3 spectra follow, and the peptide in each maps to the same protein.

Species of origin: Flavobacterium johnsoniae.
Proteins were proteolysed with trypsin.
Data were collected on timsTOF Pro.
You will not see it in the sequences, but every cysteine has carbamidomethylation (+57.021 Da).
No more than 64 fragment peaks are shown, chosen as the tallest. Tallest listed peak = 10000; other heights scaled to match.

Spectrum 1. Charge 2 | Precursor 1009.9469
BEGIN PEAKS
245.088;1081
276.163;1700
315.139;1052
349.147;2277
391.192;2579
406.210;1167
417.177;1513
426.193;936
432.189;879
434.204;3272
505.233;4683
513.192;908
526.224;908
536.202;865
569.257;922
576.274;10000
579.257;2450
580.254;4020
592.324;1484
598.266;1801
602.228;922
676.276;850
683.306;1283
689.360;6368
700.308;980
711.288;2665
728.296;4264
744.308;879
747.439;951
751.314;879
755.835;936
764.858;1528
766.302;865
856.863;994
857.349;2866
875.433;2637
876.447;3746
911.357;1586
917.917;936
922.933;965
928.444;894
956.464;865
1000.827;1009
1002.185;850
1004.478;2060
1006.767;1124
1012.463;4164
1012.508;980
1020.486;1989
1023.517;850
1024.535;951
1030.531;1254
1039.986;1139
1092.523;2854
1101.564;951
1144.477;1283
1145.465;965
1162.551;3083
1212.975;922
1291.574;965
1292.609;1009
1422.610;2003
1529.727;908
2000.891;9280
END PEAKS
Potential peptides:
1. ANFTYMEASEWIANDTR, probability 0.99
Peak identities: 576.274: y5 | 689.360: y6 | 505.233: y4 | 728.296: b6 | 434.204: b4 | 1162.551: y10 | 857.349: b7 | 711.288: b6-NH3 | 875.433: y7 | 391.192: y3 | 579.257: b5-H2O | 1004.478: y8 | 1422.610: y12 | 276.163: y2 | 911.357: b8-NH3 | 417.177: b4-NH3 | 1144.477: b10 | 406.210: a4 | 315.139: b3-H2O | 700.308: a6 | 1291.574: y11

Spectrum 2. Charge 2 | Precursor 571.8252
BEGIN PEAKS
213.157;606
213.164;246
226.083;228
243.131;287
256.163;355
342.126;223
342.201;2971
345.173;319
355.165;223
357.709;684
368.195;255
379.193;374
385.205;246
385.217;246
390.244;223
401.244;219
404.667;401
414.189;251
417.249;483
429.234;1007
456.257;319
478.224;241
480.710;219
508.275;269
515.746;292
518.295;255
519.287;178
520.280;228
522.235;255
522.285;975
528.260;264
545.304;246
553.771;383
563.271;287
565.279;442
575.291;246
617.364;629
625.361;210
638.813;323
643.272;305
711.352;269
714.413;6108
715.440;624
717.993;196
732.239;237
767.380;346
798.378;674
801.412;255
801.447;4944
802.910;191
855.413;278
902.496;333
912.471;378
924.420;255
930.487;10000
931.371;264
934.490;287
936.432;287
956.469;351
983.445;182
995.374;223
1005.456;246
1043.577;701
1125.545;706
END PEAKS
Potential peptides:
1. VIESPVTIER, probability 0.99
Peak identities: 930.487: y8 | 714.413: y6 | 801.447: y7 | 342.201: b3 | 429.234: b4 | 522.285: y9^2 | 1043.577: y9 | 357.709: y6^2 | 617.364: y5 | 213.157: b2 | 417.249: y3 | 912.471: y8-H2O | 508.275: b5-H2O | 518.295: y4 | 385.205: int(SPVT) | 625.361: b6

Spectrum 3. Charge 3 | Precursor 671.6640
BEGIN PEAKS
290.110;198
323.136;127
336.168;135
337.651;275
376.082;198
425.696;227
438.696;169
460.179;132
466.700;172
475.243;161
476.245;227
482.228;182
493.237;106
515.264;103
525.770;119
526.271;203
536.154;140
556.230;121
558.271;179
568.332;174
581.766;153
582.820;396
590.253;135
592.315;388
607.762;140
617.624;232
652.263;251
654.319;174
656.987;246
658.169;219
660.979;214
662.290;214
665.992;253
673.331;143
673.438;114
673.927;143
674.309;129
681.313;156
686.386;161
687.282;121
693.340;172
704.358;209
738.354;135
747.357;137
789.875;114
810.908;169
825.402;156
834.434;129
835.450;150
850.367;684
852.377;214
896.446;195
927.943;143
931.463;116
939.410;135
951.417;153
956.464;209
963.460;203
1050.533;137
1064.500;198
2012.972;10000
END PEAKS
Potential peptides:
1. TGYREQDLTDNKVQSMK, probability 0.99
Peak identities: 2012.972: precursor | 850.367: b7 | 592.315: y5 | 665.992: precursor-NH3^3 | 425.696: b7^2 | 956.464: y16^2 | 963.460: b8 | 1064.500: b9 | 482.228: b8^2 | 475.243: y8^2 | 927.943: y15^2 | 1050.533: y9 | 590.253: b5-NH3 | 834.434: y7 | 525.770: y9^2 | 931.463: y8-H2O | 493.237: y4

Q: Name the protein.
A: Outer membrane receptor proteins, mostly Fe transport (SAMN05444388_10813, A0A1M5R4S5).

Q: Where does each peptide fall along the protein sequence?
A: VIESPVTIER (113-122), ANFTYMEASEWIANDTR (274-290), TGYREQDLTDNKVQSMK (328-344).

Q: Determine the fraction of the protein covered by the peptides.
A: Sequence coverage: 44/929 residues, 5%.